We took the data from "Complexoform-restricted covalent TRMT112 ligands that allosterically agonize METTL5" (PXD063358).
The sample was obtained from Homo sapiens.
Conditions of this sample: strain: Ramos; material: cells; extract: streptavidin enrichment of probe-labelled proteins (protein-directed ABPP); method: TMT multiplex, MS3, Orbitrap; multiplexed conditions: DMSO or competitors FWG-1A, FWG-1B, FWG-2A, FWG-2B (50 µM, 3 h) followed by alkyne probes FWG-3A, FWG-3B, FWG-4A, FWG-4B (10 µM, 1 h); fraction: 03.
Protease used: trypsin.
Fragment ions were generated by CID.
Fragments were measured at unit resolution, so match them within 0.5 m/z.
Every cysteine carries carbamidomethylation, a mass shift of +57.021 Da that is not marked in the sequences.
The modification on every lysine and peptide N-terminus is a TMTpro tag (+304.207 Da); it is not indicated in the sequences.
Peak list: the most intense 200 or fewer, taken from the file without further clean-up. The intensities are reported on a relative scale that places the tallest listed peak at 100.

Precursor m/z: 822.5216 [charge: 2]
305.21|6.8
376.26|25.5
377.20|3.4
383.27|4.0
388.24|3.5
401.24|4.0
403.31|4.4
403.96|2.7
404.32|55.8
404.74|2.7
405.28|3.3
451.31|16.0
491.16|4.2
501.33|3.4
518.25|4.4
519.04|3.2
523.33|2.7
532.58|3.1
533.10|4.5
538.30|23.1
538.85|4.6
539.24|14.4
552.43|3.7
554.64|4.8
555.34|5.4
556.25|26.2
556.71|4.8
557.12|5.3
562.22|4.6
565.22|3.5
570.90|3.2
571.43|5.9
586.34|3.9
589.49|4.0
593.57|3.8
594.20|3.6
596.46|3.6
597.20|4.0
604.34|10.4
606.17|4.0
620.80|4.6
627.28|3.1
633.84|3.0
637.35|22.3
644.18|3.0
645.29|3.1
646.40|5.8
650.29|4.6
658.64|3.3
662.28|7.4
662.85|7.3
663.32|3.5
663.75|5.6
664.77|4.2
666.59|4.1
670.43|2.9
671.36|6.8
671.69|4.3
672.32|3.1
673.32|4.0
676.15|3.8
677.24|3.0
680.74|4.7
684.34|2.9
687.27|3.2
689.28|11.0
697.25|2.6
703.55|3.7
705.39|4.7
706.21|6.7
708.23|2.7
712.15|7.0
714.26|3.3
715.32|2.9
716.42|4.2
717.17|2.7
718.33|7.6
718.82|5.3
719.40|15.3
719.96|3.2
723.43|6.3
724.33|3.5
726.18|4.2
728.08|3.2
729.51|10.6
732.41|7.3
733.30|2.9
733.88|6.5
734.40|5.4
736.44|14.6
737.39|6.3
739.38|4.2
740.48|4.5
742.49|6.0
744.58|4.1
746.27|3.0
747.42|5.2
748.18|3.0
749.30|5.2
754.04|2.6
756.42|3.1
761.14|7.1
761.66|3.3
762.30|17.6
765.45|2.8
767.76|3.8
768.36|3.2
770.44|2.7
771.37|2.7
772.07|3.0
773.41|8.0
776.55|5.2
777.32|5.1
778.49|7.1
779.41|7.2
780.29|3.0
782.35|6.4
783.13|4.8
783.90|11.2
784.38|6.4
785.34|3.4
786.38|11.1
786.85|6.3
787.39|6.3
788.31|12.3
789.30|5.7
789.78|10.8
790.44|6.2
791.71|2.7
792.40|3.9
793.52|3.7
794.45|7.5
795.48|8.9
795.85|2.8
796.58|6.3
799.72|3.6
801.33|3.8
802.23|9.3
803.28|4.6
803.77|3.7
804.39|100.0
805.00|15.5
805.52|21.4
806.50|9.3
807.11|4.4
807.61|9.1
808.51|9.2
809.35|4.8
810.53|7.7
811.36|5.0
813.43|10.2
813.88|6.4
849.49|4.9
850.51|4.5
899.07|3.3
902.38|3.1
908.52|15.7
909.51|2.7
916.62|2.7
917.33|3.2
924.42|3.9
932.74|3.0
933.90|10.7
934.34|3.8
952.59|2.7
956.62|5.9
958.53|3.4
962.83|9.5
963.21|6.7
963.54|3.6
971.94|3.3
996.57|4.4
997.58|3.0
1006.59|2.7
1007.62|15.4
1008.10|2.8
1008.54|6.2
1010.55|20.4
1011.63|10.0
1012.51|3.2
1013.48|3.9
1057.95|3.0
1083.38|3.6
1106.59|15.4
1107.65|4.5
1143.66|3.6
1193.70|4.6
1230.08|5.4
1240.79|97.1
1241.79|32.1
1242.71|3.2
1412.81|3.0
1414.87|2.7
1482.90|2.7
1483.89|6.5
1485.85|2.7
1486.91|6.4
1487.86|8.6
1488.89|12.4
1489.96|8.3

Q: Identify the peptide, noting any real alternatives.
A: VPFFIVVSK
Assignment confidence: 99%

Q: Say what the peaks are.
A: 376.26 a1 | 404.32 b1 | 451.31 y1 | 501.33 b2 | 538.30 y2 | 637.35 y3 | 719.40 y4-NH3 | 736.44 y4 | 737.39 y4 isotope | 795.48 b4 | 813.43 precursor-H2O 2+ | 908.52 b5 | 909.51 b5 isotope | 996.57 y6 | 997.58 y6 isotope | 1007.62 b6 | 1106.59 b7 | 1107.65 b7 isotope | 1143.66 y7 | 1193.70 b8 | 1240.79 y8 | 1241.79 y8 isotope

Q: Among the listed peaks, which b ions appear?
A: b1, b2, b4, b5, b6, b7 and b8.

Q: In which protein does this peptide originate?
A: GTP-binding protein 2 (GTPBP2, Q9BX10), residues 309 to 317.

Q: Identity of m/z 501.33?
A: Peak m/z 501.33 -> b2: the first 2 residues (VP), charge 1+.

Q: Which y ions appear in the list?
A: y1, y2, y3, y4, y6, y7 and y8.